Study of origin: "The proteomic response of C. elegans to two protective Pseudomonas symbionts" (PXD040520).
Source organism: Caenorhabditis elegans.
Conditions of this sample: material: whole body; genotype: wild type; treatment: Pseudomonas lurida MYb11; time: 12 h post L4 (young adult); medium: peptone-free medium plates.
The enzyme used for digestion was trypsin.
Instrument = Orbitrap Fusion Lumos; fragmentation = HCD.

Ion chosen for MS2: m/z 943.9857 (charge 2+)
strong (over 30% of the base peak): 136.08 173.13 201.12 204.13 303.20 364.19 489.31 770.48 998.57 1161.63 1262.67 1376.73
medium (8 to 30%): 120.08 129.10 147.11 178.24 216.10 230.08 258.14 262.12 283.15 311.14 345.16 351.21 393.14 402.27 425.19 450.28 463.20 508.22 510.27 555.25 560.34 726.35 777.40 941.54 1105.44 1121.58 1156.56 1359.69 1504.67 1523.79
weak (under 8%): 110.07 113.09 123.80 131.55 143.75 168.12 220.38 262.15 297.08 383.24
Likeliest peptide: SLYFNTYGGNPLASVVGK, confident
Mods: none | Formula: C87H131N21O26 | Theoretical neutral mass: 1885.9574 Da | Mass error: -0.3 ppm | Bond coverage: 14 of 17 | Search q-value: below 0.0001 | From protein: Alanine--glyoxylate aminotransferase 2, mitochondrial (CELE_T09B4.8, O02158) | Location: 314-331 | Observed mass: 1885.957 Da | Order not fixed by the main ion series: S1-L2, G9-N10, P11-L12
Assigned peaks:
  998.57 y11+
  770.48 y8+
  1161.63 y12+
  136.08 Y immonium
  364.19 b3+
  489.31 y5+
  201.12 b2+
  1262.67 y13+
  303.20 y3+
  173.13 a2+
  1376.73 y14+
  204.13 y2+
  560.34 y6+
  283.15 int. YF-CO
  941.54 y10+
  402.27 y4+
  311.14 int. YF
  1523.79 y15+
  262.12 int. FN
  1359.69 y14-NH3+
  216.10 int. NT
  120.08 F immonium
  726.35 b6+
  425.19 int. YFN
  129.10 y1-H2O+
  258.14 int. ASV
  147.11 y1+